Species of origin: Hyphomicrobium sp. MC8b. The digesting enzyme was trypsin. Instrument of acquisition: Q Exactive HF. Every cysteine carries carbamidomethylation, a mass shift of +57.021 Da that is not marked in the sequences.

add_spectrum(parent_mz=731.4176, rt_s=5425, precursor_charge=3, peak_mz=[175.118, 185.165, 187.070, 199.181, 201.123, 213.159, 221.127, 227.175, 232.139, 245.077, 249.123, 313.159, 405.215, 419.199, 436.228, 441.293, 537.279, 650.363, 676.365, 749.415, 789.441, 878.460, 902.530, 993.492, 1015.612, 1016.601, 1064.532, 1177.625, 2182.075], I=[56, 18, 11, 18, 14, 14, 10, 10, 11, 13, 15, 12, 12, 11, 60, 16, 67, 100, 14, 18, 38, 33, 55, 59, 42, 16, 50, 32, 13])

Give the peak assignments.
y(1) +R at 175.118; y(2) +G at 232.139; y(4) +GF at 436.228; y(5) +T at 537.279; y(6) +I at 650.363; y(8) +EV at 878.460; y(9) +D at 993.492; y(10) +A at 1064.532; y(11) +L at 1177.625; b(2) +IV at 213.159; b(6) at 676.365; b(7) +I at 789.441; b(8) +L at 902.530; b(9) +L at 1015.612; y(4)-NH3 at 419.199; a(2) at 185.165; internal AD at 187.070; internal IL-CO at 199.181; internal IL at 227.175; internal DE at 245.077

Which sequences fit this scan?
#1 IVDKYGILLLADEVITGFGR 99%

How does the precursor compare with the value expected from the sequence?
The m/z calculates to 731.4157, so the error is +2.6 ppm.